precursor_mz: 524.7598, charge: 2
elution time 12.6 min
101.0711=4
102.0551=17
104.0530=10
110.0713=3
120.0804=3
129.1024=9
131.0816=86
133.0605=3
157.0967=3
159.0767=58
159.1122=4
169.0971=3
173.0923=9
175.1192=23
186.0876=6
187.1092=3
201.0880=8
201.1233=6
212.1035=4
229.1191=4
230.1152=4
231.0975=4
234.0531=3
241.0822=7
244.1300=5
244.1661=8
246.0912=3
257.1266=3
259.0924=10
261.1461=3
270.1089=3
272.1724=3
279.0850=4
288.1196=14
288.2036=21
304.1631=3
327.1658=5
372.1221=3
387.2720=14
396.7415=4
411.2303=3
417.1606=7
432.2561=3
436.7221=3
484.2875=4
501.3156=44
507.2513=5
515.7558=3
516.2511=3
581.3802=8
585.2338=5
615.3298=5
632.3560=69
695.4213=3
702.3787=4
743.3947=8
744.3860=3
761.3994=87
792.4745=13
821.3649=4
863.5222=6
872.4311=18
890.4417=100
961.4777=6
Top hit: SAEEMNVIR
Posterior probability: 0.99
Modified residues: none
Monoisotopic mass: 1047.5019 Da
Intensity explained: 80%
Bonds covered: 8 of 8
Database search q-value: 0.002
Source protein: Phosphoribosylaminoimidazole-succinocarboxamide synthase (purC, A0A1M6IVI9)
Protein positions: 144-152
Observed mass: 1047.505 Da
Explained peaks:
175.1192: y1+
288.2036: y2+
387.2720: y3+
501.3156: y4+
632.3560: y5+
761.3994: y6+
890.4417: y7+
961.4777: y8+
159.0767: b2+
288.1196: b3+
417.1606: b4+
484.2875: y4-NH3+
615.3298: y5-NH3+
743.3947: y6-H2O+
872.4311: y7-H2O+
436.7221: y7-H2O++
270.1089: b3-H2O+
131.0816: a2+
515.7558: precursor-H2O++
516.2511: precursor-NH3++
173.0923: internal AE-CO
201.0880: internal AE
231.0975: internal EE-CO
241.0822: internal EE-H2O
246.0912: internal MN
259.0924: internal EE
102.0551: imm(E)
104.0530: imm(M)

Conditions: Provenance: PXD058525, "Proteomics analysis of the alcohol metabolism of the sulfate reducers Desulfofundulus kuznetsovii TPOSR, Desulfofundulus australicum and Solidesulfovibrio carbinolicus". Sample details: organism: Desulfofundulus kuznetsovii; strain: TPOSR; material: cells; genotype: wild type; treatment: electron donor: lactate (control); dose: 20 mM; time: mid-exponential phase; setting: 55 °C. enzyme=trypsin. These are HCD spectra acquired on Orbitrap Exploris 480.